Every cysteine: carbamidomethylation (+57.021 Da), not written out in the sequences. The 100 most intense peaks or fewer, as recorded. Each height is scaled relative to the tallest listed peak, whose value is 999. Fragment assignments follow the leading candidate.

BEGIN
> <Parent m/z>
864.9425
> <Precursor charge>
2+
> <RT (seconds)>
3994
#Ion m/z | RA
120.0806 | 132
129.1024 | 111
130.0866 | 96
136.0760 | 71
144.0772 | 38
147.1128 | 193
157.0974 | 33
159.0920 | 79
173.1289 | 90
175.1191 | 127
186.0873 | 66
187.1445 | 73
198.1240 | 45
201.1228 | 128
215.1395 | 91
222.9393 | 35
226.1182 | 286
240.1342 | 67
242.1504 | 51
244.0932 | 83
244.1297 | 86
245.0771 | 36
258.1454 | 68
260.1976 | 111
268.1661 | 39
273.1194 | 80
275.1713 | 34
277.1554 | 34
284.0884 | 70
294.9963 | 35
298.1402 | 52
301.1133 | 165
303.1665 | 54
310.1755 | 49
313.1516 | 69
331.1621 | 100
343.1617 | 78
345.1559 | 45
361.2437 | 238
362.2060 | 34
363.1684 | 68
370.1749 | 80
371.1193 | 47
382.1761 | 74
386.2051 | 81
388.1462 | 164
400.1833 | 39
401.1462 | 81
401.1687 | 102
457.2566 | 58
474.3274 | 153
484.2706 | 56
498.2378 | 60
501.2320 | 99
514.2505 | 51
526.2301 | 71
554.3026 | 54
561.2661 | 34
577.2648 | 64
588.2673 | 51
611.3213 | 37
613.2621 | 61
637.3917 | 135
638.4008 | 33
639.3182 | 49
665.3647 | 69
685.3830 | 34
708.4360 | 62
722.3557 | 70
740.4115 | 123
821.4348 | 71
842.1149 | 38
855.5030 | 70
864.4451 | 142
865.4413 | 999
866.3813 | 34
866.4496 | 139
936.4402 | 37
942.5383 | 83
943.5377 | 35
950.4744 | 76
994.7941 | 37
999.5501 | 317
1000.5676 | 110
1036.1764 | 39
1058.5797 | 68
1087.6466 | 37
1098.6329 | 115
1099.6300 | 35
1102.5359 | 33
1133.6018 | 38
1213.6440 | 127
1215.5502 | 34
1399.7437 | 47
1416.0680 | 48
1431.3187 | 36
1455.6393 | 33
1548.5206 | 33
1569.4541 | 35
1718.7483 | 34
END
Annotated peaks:
147.1128  y1
260.1976  y2
361.2437  y3
474.3274  y4
637.3917  y5
708.4360  y6
855.5030  y7
942.5383  y8
999.5501  y9
1098.6329  y10
1213.6440  y11
244.1297  b2
331.1621  b3
129.1024  y1-H2O
130.0866  y1-NH3
226.1182  b2-H2O
313.1516  b3-H2O
370.1749  b4-H2O
498.2378  b5-H2O
613.2621  b6-H2O
303.1665  a3
240.1342  int LSG-H2O
258.1454  int LSG
273.1194  int SGQ
301.1133  int GQD
343.1617  int QDV
363.1684  int GSFA
382.1761  int FAY
386.2051  int LSGQ
388.1462  int SGQD
400.1833  int GQDV
120.0806  imm(F)
136.0760  imm(Y)
638.4008  y5 13C
943.5377  y8 13C
1099.6300  y10 13C
Candidate sequences:
1) [+43.0058]-SLSGQDVGSFAYLTIK, 0.99
PTMs: carbamylation on the N-terminus
Calculated mass: 1727.8730 Da
Precursor mass error: -1.5 ppm
Intensity explained: 45%
Bond coverage: 13 of 15
Protein: Damage-control phosphatase ARMT1 (ARMT1, Q9H993)
Location: 7-22

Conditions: The sample originates from Homo sapiens. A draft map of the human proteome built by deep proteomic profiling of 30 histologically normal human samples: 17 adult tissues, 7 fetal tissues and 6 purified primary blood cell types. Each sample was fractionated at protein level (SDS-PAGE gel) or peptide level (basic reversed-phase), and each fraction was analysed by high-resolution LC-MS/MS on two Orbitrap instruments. Conditions of this sample: clinical group: histologically normal; time: adult; material: monocytes; extract: basic reversed-phase peptide fractionation; method: basic reversed-phase fractionation, LTQ Orbitrap Elite; fraction: 19. Tandem mass spectra were obtained by HCD.